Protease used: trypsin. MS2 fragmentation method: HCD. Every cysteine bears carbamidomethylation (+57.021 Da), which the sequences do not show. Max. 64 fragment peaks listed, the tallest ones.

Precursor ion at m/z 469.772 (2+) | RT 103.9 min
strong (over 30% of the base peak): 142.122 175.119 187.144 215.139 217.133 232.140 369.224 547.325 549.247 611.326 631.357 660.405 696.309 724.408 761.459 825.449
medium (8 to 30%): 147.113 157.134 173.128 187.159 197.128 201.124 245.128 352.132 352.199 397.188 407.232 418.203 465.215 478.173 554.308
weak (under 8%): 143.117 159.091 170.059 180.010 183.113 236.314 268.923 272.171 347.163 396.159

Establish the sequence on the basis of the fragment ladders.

For the precursor at m/z 469.772 in charge state 2+, the neutral mass is 937.529 Da.

y fragments, read from the C-terminus, starting with one water and one proton (19.018):
y1 147.113: +128.095 = K
y3 407.232: +260.119 = a mass that would fit L/I + M(+15.99), or P + Y
y4 554.308: +147.076 = F
y5 611.326: +57.018 = G
y6 724.408: +113.082 = L/I
y7 825.449: +101.041 = T
From: last y ion; to: whole peptide (MH+); difference: 113.09 = L/I

Combined: LTLGF[260.119]K. These steps give only the mass of each gap. Read L as L or I.

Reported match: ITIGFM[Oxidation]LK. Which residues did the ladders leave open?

M[Oxidation]L weighs 260.119, for the gap of 260.119.
The whole peptide comes to 937.531 Da, against 937.529 measured.

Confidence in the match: 0.99
Peak annotations: y1 at 147.113, y3 at 407.232, y4 at 554.308, y5 at 611.326, y6 at 724.408, y7 at 825.449, b2 at 215.139, y5-64 at 547.325, y6-64 at 660.405, y7-64 at 761.459, b2-18 at 197.128, a2 at 187.144, GFM[Oxidation] internal at 352.132, IGFM[Oxidation] internal at 465.215